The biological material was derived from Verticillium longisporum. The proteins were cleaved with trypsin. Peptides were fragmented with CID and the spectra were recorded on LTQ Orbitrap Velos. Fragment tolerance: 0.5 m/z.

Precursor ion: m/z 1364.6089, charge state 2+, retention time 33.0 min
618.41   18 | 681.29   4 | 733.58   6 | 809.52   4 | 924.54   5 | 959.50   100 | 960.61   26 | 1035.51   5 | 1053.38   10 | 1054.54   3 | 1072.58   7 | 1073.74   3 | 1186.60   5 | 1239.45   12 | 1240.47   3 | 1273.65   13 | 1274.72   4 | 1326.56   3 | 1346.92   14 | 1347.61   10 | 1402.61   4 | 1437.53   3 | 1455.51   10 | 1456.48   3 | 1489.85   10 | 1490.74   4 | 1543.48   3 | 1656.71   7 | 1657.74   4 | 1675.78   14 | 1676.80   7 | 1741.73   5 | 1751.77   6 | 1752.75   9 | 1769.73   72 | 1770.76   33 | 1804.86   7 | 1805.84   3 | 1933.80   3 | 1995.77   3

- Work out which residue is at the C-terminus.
  Arginine, written R.

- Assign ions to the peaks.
  618.41 [y5] | 733.58 [y6 +D] | 959.50 [y8 +PE] | 1072.58 [y9 +I] | 1186.60 [y10 +N] | 1273.65 [y11 +S] | 1402.61 [y12 +E] | 1489.85 [y13 +S] | 1675.78 [y15 +GE] | 1804.86 [y16 +E] | 1933.80 [y17 +E] | 681.29 [b6] | 924.54 [b8 +NE] | 1053.38 [b9 +E] | 1239.45 [b11 +GE] | 1326.56 [b12 +S] | 1455.51 [b13 +E] | 1656.71 [b15 +SN] | 1769.73 [b16 +I] | 1995.77 [b18 +PE] | 1035.51 [b9-H2O] | 1437.53 [b13-H2O] | 1751.77 [b16-H2O] | 1752.75 [b16-NH3] | 1741.73 [a16] | 960.61 [y8 isotope] | 1073.74 [y9 isotope] | 1240.47 [b11 isotope] | 1274.72 [y11 isotope] | 1456.48 [b13 isotope] | 1490.74 [y13 isotope] | 1676.80 [y15 isotope] | 1770.76 [b16 isotope] | 1805.84 [y16 isotope]

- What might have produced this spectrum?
  HAETEINEEGESESNIPEDC[+57.0215]VAIR (confident, 99%)